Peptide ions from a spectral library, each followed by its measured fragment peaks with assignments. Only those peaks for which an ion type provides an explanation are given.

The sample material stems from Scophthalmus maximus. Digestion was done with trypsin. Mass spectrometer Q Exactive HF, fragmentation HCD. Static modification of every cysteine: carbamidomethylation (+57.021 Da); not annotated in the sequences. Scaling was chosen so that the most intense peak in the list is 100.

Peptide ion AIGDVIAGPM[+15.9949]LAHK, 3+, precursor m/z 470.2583
110.071 ... 8 imm H | 129.102 ... 8 y1-H2O | 130.086 ... 4 y1-NH3 | 143.118 ... 2 int IG-CO | 147.113 ... 9 y1 |
157.133 ... 100 a2 | 171.112 ... 2 int IG | 173.056 ... 2 int GD | 185.129 ... 23 b2 | 185.163 ... 7 int VI-CO |
187.108 ... 3 int DV-CO | 213.160 ... 3 int VI | 215.104 ... 2 int DV | 226.119 ... 3 int AGP | 242.151 ... 2 b3 |
266.162 ... 3 y2-H2O | 272.124 ... 33 int GDV | 284.170 ... 6 y2 | 286.142 ... 3 int IGD | 355.209 ... 3 y3 |
356.694 ... 4 y6++ | 357.172 ... 2 b4 | 385.207 ... 15 y7++ | 420.724 ... 9 y8++ | 428.250 ... 4 a5 |
438.229 ... 2 b5-H2O | 445.267 ... 2 y9-CH4SO++ | 456.246 ... 6 b5 | 477.263 ... 9 y9++ | 526.799 ... 3 y10++ |
604.316 ... 2 y12-NH3++ | 612.819 ... 8 y12++ | 705.405 ... 11 y7-CH4SO | 712.380 ... 11 y6 | 769.403 ... 31 y7 |
776.442 ... 15 y8-CH4SO | 840.439 ... 41 y8 | 889.523 ... 4 y9-CH4SO | 953.518 ... 8 y9
Estimated probability: 95%